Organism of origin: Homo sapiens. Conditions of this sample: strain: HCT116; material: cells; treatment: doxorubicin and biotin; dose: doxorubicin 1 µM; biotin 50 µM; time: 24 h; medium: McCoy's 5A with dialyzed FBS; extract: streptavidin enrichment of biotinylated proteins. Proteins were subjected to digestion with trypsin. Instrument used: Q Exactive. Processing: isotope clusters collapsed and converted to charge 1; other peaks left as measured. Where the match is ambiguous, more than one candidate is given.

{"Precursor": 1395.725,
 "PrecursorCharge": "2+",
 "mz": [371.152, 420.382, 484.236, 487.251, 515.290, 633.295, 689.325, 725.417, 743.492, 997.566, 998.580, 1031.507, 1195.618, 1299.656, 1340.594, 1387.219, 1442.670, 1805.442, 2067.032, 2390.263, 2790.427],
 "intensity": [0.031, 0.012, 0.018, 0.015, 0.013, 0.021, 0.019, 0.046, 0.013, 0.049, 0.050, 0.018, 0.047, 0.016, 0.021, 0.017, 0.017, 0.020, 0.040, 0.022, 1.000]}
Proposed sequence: SGEKPLLGGSLMEYAILSAIAAMNEPK (0.60)
Fragment annotation:
y4 487.251
y6 689.325
y10 1031.507
b7 725.417
b13 1299.656
precursor-NH3++ 1387.219
precursor 2790.427